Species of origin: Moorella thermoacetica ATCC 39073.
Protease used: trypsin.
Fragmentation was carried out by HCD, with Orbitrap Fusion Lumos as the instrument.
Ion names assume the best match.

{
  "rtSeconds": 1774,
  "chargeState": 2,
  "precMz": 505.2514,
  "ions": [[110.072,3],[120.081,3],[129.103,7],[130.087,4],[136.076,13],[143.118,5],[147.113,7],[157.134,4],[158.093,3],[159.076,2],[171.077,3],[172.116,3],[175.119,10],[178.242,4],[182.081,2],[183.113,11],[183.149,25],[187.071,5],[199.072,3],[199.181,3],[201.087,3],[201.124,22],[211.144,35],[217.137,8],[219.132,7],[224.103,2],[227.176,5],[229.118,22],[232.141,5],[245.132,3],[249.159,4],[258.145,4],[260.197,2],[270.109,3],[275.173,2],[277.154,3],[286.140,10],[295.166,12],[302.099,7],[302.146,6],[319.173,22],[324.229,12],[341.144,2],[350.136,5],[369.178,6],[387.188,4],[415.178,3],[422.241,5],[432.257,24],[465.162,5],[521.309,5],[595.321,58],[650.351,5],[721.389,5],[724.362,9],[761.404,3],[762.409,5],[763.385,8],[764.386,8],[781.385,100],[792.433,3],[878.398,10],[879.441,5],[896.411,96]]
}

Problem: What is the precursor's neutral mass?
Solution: By the relation M = (m/z − 1.00728) × 2, M is 1008.488 Da.

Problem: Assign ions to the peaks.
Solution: 175.119 -> y1; 232.141 -> y2; 319.173 -> y3; 432.257 -> y4; 595.321 -> y5; 724.362 -> y6; 781.385 -> y7; 896.411 -> y8; 229.118 -> b2; 286.140 -> b3; 158.093 -> y1-NH3; 302.146 -> y3-NH3; 878.398 -> y8-H2O; 201.124 -> a2; 258.145 -> a3; 159.076 -> int GE-CO; 187.071 -> int GE; 249.159 -> int YI-CO; 277.154 -> int YI; 302.099 -> int DGE; 350.136 -> int GEY; 465.162 -> int DGEY; 136.076 -> imm. Y

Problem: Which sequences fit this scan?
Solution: IDGEYISGR
Estimated confidence: secure

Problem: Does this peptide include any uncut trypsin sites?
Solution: No, none.

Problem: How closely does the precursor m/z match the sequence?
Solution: Since the calculated m/z is 505.2511, the error works out to +0.6 ppm.

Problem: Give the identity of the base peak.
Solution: For m/z 781.385, the assignment is y7: the last 7 residues (GEYISGR), charge 1+.